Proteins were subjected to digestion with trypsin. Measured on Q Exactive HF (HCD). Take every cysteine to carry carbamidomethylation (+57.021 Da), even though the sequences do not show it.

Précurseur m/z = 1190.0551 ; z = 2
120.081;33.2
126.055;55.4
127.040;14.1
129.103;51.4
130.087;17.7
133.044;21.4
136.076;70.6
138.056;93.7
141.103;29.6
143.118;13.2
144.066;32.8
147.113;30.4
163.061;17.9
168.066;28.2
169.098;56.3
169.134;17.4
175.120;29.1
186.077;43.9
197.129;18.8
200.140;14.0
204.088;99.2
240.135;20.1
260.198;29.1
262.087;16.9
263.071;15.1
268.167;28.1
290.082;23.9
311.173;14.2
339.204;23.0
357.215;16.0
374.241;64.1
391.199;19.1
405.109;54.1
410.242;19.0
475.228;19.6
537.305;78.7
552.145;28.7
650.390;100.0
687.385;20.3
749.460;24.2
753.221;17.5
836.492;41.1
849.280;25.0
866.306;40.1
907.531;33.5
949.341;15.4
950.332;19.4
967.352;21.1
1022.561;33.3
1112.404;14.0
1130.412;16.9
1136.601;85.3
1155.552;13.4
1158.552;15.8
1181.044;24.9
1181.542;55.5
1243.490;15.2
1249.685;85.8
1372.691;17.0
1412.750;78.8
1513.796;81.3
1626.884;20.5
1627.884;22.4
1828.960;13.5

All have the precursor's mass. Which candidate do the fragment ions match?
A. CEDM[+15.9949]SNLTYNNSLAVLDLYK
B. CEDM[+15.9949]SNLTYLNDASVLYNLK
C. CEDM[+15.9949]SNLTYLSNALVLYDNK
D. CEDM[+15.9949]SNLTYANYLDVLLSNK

Best fit: B

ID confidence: very high
Fragment matches: 129.103: y1-H2O, 130.087: y1-NH3, 133.044: a1, 136.076: immonium Y, 147.113: y1, 260.198: y2, 262.087: a2, 263.071: internal DM[+15.9949], 290.082: b2, 357.215: y3-NH3, 374.241: y3, 391.199: internal YLN, 405.109: b3, 537.305: y4, 552.145: b4, 650.390: y5, 749.460: y6, 753.221: b6, 836.492: y7, 849.280: b7-NH3, 866.306: b7, 907.531: y8, 949.341: b8-H2O, 950.332: b8-NH3, 967.352: b8, 1022.561: y9, 1112.404: b9-H2O, 1130.412: b9, 1136.601: y10, 1181.044: parent-H2O++, 1181.542: parent-NH3++, 1249.685: y11, 1412.750: y12, 1513.796: y13, 1626.884: y14, 1627.884: y14 M+1